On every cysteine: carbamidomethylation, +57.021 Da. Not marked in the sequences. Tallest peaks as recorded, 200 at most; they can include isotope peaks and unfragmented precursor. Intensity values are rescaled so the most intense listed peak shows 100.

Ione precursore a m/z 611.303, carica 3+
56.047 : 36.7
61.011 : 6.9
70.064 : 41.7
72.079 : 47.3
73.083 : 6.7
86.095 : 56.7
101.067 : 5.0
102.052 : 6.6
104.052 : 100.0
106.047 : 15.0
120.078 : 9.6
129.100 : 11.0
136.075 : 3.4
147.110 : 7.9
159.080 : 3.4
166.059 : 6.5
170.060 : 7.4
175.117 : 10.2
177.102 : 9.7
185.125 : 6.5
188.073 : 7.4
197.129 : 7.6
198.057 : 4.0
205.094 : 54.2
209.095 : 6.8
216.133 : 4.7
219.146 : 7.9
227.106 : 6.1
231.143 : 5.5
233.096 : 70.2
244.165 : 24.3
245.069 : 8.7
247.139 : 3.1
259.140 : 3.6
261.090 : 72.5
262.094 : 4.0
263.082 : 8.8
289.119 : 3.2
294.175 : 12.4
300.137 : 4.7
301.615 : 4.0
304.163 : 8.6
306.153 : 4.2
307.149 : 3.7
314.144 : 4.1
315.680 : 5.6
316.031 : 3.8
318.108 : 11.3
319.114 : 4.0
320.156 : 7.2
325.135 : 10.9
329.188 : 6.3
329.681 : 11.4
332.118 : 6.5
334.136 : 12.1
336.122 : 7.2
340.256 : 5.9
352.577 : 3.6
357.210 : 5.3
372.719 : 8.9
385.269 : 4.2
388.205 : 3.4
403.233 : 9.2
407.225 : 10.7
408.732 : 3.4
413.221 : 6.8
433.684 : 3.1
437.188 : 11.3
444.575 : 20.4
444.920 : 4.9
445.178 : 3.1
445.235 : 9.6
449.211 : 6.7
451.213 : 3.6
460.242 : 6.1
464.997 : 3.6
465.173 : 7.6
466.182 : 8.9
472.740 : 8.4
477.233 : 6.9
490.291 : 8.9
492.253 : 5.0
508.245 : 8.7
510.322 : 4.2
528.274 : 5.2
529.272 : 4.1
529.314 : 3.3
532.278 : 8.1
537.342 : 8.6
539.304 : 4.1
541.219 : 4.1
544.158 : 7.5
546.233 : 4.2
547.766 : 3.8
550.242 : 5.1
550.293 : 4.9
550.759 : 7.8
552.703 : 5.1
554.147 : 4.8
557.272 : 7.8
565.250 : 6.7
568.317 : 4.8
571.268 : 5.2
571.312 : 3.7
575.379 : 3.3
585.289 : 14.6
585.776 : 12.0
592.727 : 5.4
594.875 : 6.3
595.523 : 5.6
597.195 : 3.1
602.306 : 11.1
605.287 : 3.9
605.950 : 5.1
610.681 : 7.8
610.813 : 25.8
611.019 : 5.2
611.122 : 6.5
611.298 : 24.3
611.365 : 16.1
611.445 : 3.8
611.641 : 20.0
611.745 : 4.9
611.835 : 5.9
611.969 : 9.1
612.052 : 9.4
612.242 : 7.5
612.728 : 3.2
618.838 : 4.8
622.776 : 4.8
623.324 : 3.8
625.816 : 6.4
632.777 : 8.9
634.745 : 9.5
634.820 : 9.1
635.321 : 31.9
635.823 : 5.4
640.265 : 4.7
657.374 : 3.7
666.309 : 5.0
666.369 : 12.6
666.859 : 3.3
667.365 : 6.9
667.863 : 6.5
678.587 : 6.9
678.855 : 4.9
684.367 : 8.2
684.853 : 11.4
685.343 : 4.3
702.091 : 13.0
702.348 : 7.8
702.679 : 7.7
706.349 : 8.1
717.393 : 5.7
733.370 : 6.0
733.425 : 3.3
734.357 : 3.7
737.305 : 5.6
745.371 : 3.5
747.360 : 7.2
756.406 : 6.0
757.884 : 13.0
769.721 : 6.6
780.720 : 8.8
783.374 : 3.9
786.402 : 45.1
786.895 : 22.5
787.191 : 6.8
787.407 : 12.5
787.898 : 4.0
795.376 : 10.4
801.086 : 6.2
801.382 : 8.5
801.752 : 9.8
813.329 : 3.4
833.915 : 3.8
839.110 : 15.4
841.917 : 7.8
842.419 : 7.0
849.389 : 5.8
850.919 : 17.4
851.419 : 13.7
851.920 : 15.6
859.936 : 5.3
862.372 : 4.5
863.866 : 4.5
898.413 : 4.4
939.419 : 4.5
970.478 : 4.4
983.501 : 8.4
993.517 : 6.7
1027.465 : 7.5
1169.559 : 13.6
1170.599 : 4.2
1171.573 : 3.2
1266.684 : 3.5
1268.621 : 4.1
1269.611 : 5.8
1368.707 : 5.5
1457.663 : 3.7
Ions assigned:
- imm P, 70.064
- imm V, 72.079
- imm V+i, 73.083
- imm L/I, 86.095
- imm M, 104.052
- imm F, 120.078
- y1-H2O, 129.100
- imm Y, 136.075
- y1, 147.110
- internal-GF-CO, 177.102
- internal-GF, 205.094
- a2, 233.096
- y2, 244.165
- b2, 261.090
- b2+i, 262.094
- internal-GFV, 304.163
- b3, 318.108
- b3+i, 319.114
- y5(2+), 329.188
- internal-EGF, 334.136
- internal-GFVV, 403.233
- y3, 407.225
- b4, 465.173
- y7(2+), 492.253
- b5-H2O, 546.233
- y8-H2O(2+), 547.766
- y9(2+), 585.289
- p-H2O(3+), 605.287
- p(3+), 611.298
- y10-H2O(2+), 625.816
- y10(2+), 634.820
- y5, 657.374
- y11(2+), 684.367
- y12(2+), 757.884
- y13(2+), 786.402
- y14-H2O(2+), 841.917
- y14-H2O(2+)+i, 842.419
- b8, 849.389
- y14(2+), 850.919
- y14(2+)+i, 851.419
- y14(2+)+2i, 851.920
- y7, 983.501
- y9, 1169.559
- y10, 1268.621
Plausible peptides:
* MEGFVVGEYYHLYPK (confidence 90%)
Mods: none; Calculated monoisotopic mass: 1830.8651 Da; Share of listed intensity explained: 43%; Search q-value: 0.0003; Source protein: NADP-dependent alkenal double bond reductase P2 (L484_020362, W9S476); Location: 280-294

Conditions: The sample was obtained from Morus alba. The sample: material: suspension culture cells; extract: total protein, phenol extraction, tryptic digest; treatment: control (unelicited); time: 72 h. Proteolysis: trypsin. Mass spectrometer: 6550 iFunnel Q-TOF LC/MS. Fragmentation method: CID.